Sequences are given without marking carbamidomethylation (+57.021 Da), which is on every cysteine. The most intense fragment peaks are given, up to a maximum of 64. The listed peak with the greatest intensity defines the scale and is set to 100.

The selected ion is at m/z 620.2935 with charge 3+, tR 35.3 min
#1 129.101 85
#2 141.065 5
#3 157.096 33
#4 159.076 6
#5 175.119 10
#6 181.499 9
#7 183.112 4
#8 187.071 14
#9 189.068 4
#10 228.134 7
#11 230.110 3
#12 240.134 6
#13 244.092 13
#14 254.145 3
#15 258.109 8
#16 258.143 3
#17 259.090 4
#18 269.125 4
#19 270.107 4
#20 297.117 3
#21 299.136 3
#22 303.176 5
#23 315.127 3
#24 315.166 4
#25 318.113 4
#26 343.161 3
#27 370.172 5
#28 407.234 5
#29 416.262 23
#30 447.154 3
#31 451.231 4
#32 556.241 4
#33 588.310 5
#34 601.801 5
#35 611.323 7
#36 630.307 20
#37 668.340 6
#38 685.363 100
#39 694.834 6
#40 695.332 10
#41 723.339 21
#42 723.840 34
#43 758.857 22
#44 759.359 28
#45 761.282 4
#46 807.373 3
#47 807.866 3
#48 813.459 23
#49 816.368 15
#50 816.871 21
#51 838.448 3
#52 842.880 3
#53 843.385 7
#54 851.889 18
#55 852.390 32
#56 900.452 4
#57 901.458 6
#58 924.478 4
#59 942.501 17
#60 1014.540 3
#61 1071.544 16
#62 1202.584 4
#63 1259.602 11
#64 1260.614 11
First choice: GVADAGEGMEEKPGDIQR
Confidence: near certain
Could also be: nothing close
Modifications: none; Bonds covered: 15 of 17; From protein: Uncharacterized protein (TGME49_217680, S8EUV4); Protein positions: 763-780; Measured neutral mass: 1857.859 Da
Assigned peaks: a2 = 129.10, b2 = 157.10, int. AD-CO = 159.08, y1 = 175.12, int. AD = 187.07, int. GM = 189.07, b3 = 228.13, int. EK-H2O = 240.13, int. DAG = 244.09, int. ADA = 258.11, int. EK = 258.14, int. EE = 259.09, int. PGD = 270.11, y2 = 303.18, int. ADAG = 315.13, a4 = 315.17, int. EGM = 318.11, b4 = 343.16, y7++ = 407.23, y3 = 416.26, int. EGME = 447.15, y5 = 588.31, y10++ = 601.80, y11++ = 630.31, y6-NH3 = 668.34, y6 = 685.36, y12++ = 694.83, y13++ = 723.34, y13++ isotope = 723.84, y14++ = 758.86, y14++ isotope = 759.36, y7 = 813.46, y15++ = 816.37, y15++ isotope = 816.87, b17++ = 842.88, y16++ = 851.89, y16++ isotope = 852.39, y8 = 942.50, y9 = 1071.54, y10 = 1202.58, y11 = 1259.60, y11 isotope = 1260.61

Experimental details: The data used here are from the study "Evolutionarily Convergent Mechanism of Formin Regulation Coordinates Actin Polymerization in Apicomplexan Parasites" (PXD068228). Material from Toxoplasma gondii ME49 was analysed. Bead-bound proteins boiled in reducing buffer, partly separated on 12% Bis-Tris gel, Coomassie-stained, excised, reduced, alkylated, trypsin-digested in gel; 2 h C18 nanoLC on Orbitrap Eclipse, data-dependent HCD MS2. Recorded for this sample: strain: ME49; extract: in-gel tryptic digest. Digestion protease: trypsin. Tandem mass spectra were obtained on Orbitrap Eclipse.